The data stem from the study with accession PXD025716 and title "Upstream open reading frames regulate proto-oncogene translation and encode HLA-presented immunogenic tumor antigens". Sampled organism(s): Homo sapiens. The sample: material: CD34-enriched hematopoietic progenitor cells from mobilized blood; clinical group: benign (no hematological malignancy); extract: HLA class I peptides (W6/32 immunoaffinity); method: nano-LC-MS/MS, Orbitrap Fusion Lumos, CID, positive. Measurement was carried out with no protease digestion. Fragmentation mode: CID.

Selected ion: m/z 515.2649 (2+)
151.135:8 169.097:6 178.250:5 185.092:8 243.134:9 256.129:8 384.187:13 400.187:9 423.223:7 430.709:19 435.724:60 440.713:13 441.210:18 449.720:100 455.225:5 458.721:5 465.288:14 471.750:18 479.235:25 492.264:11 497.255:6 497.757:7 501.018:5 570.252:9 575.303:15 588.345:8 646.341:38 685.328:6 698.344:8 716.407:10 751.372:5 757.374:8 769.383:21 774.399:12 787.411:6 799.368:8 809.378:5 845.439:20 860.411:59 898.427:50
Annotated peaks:
| m/z | ion |
|---|---|
| 575.303 | y5 |
| 646.341 | y6 |
| 774.399 | y7 |
| 845.439 | y8 |
| 423.223 | y8++ |
| 471.750 | y9++ |
| 185.092 | b2 |
| 256.129 | b3 |
| 384.187 | b4 |
| 455.225 | b5 |
| 570.252 | b6 |
| 698.344 | b7 |
| 769.383 | b8 |
| 898.427 | b9 |
| 449.720 | b9++ |
| 243.134 | y2-H2O |
| 757.374 | y7-NH3 |
| 751.372 | b8-H2O |
| 440.713 | b9-H2O++ |
| 169.097 | int(PA) |
Likeliest peptide: SPAQADKAEL, confident, 99%
Formula: C43H72N12O17; Cleavages seen: 9 of 9; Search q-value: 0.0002; Source protein: Methionine-R-sulfoxide reductase B3 (MSRB3, Q8IXL7); Protein positions: 183-192; Species: Homo sapiens; Observed mass: 1028.515 Da; Stretches of unproven order: none